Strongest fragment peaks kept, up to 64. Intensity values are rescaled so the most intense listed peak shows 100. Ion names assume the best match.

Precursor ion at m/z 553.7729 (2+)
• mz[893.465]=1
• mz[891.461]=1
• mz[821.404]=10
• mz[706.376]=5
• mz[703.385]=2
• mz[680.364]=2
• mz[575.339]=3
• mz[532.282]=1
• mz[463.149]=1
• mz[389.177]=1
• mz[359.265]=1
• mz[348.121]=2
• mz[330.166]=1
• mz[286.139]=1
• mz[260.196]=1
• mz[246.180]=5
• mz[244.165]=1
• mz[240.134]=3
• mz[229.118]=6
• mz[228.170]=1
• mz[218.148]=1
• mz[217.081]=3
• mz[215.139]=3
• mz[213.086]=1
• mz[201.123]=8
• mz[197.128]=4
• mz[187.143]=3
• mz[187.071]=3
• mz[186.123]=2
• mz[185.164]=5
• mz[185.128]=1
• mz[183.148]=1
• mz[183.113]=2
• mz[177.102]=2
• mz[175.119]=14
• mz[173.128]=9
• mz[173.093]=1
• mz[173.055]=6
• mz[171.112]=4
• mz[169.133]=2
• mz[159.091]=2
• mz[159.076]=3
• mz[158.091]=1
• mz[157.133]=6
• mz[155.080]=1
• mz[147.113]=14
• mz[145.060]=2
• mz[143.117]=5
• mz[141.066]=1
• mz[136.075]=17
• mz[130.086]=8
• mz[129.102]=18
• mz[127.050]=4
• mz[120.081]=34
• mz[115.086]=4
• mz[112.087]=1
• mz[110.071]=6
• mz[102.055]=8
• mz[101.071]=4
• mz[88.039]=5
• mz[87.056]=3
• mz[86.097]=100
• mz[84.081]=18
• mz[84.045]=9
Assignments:
| m/z | ion |
|---|---|
| 147.113 | y1+ +K |
| 246.180 | y2+ +V |
| 359.265 | y3+ +I |
| 575.339 | y5+ +SE |
| 706.376 | y6+ +M |
| 821.404 | y7+ +D |
| 173.055 | b2+ +GD |
| 286.139 | b3+ +L |
| 129.102 | y1-H2O+ |
| 130.086 | y1-NH3+ |
| 228.170 | y2-H2O+ |
| 145.060 | a2+ |
| 330.166 | int(SEI) |
| 348.121 | int(MSE) |
| 463.149 | int(DMSE) |
| 84.045 | imm. E-H2O |
| 84.081 | imm. K-NH3 |
| 86.097 | imm. L/I |
| 88.039 | imm. D |
| 102.055 | imm. E |
Candidate: GDLDMSEIVK - 0.99
Modified residues: none
Chemical formula: C46H79N11O18S
Precursor error: -1.2 ppm
Cleavages seen: 7 of 9
From protein: ADF-H domain-containing protein (PANT1444_LOCUS8594, A0A7S0HIW0)
Location: 124-133

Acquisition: Source species: Phaeocystis antarctica. Tryptic digests of culture proteins; trap and C18 reverse-phase nano-LC (140 min gradient) on a Q Exactive Orbitrap, data-dependent top-10 MS2, label-free. Enzyme: trypsin. These spectra were measured on Q Exactive.